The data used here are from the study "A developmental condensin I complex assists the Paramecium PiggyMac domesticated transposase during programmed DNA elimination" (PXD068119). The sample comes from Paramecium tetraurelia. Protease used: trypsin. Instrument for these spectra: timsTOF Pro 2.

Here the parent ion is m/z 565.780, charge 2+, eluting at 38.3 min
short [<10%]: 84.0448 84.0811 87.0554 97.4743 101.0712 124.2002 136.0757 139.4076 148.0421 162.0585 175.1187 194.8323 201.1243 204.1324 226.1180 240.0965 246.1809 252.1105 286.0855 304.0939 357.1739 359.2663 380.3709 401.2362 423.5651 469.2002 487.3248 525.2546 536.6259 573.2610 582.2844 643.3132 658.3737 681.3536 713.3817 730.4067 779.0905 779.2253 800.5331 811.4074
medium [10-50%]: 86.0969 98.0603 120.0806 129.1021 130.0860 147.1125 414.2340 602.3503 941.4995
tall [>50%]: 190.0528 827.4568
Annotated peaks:
y1	147.1125
y2	246.1809
y3	359.2663
y4	487.3248
y5	602.3503
y6	730.4067
y7	827.4568
y7²⁺	414.2340
y8	941.4995
b1	190.0528
b2	304.0939
y1-H2O	129.1021
y1-NH3	130.0860
y6-NH3	713.3817
b2-CH4SO	240.0965
b2-H2O	286.0855
a1	162.0585
int PQ	226.1180
int DQL	357.1739
int PQDQ	469.2002
int PQDQL	582.2844
int PQDQLV	681.3536
Imm-Q-NH3	84.0448
Imm-K-NH3	84.0811
Imm-L/I	86.0969
Imm-N	87.0554
Imm-Q	101.0712
Peptide call: [+42.0106]-M[+15.9949]NPQDQLVK
ID confidence: almost certain, 99%
PTMs: acetylation on the N-terminus and oxidation on M1; Matched intensity: 78%; Bond coverage: 8 of 8; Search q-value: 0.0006; Protein: SWIRM domain-containing protein (GSPATT00006560001, A0C5J4); Order not shown by the fragments: none